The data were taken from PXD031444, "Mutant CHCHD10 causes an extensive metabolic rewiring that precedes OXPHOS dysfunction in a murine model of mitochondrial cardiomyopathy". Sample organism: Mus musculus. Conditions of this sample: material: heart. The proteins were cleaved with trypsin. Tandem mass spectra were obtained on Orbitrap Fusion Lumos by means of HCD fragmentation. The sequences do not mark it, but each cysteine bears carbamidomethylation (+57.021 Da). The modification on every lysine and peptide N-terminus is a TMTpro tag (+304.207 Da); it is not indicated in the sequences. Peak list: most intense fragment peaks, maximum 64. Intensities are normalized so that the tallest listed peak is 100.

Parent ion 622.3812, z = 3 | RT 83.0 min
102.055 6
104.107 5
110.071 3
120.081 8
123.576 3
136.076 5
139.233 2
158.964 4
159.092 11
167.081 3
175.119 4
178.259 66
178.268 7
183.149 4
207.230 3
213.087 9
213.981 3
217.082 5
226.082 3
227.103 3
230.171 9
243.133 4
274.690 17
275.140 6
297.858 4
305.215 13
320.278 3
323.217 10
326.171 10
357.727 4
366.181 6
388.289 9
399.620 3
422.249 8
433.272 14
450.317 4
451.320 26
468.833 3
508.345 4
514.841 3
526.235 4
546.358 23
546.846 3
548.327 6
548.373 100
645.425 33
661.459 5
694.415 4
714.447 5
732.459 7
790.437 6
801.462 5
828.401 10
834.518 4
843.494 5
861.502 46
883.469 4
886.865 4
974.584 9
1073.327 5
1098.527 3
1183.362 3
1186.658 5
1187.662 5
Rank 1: QLVSELETLPK
Match confidence: 99%
Modified residues: only the fixed ones | Elemental formula: C72[13C]14H147N15[15N]4O25 | Monoisotopic mass: 1864.1167 Da | Precursor mass error: +2.7 ppm | Bonds covered: 9 of 10 | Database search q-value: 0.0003 | Protein: Coiled-coil domain-containing protein 22 (Ccdc22, Q9JIG7) | Protein positions: 476-486 | Precursor neutral mass: 1864.122 Da
Peak assignments: y1 (451.320) | y2 (548.373) | y2++ (274.690) | y3 (661.459) | b1 (433.272) | b2 (546.358) | b3 (645.425) | b4 (732.459) | b5 (861.502) | b6 (974.584) | b4-H2O (714.447) | b5-H2O (843.494) | b8-H2O (1186.658) | SE internal (217.082) | EL internal (243.133) | Imm-E (102.055) | whole tag (305.215) | b8-H2O isotope (1187.662)